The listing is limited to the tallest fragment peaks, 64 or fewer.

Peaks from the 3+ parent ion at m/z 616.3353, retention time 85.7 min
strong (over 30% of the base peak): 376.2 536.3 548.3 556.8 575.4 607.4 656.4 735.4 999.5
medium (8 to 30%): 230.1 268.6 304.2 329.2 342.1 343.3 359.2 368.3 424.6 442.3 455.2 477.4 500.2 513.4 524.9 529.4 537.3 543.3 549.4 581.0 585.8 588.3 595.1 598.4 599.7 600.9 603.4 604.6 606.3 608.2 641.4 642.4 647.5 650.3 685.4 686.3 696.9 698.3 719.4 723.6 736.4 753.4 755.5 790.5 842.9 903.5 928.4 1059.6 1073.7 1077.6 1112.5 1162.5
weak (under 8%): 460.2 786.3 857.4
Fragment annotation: y1+ +K[+229.1629] at 376.2, y2+ +C[+57.0215] at 536.3, y3+ +A at 607.4, y3++ at 304.2, y4+ +Q at 735.4, y4++ at 368.3, y6++ +AI at 460.2, y7++ +E at 524.9, y8++ +T at 575.4, y11++ +GSV at 696.9, y12++ +I at 753.4, b3+ +VNQ at 342.1, b4+ +I at 455.2, b7+ +GSV at 698.3, b9+ +TE at 928.4, b10+ +A at 999.5, b10++ at 500.2, b11+ +I at 1112.5, b11++ at 556.8, b13++ +QA at 656.4, y1-NH3+ at 359.2, b13-H2O++ at 647.5, y2+ isotope at 537.3
Suggested sequence: VNQIGSVTEAIQAC[+57.0215]K[+229.1629] (prob. 99%)
Formula: C75[13C]4H136N21[15N]O26S
Error: +1.0 ppm
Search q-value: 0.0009
Organism: Homo sapiens
Measured neutral mass: 1845.984 Da
Order not shown by the fragments: V1-Q3, G5-V7

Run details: This one is from Homo sapiens. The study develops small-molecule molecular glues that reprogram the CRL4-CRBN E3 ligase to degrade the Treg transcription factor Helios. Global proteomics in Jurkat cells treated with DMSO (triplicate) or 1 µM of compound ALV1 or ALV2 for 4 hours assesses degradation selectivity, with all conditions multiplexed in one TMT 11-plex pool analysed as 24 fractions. Sample conditions: run type: fraction series; strain: Jurkat; material: cells; health: T-cell acute lymphoblastic leukemia cell line; time: 4 hours; tmt channels: vehicle (DMSO) x3, ALV1 1 µM, ALV2 1 µM; fraction: 2. Enzymatic digestion was performed using trypsin. Run on Orbitrap Fusion Lumos, fragmented with CID. Fragment masses are of low resolution, good to about 0.5 m/z.